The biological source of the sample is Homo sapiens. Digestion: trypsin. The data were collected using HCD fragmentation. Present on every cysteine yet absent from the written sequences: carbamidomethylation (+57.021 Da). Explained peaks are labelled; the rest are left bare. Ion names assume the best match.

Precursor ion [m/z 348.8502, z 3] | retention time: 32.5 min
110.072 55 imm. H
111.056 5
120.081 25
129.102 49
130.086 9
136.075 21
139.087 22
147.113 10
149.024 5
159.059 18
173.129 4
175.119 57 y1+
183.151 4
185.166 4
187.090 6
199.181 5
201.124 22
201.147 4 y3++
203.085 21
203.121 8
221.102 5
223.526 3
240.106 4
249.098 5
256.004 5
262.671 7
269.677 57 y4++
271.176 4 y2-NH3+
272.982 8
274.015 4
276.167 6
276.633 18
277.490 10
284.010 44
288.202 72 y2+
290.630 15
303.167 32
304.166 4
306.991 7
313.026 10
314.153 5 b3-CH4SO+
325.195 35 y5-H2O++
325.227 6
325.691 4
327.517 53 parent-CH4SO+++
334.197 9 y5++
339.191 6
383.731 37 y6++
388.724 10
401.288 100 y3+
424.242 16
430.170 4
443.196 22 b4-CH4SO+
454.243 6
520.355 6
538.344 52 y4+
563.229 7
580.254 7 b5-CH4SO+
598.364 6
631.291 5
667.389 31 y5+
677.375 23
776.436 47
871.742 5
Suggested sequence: M[Oxidation]MVEHLLR
Assignment confidence: 0.75
Competing matches: MM[Oxidation]VEHLLR - 0.20
These differ only in where the modification sits.
Taxon: Homo sapiens
Measured neutral mass: 1043.529 Da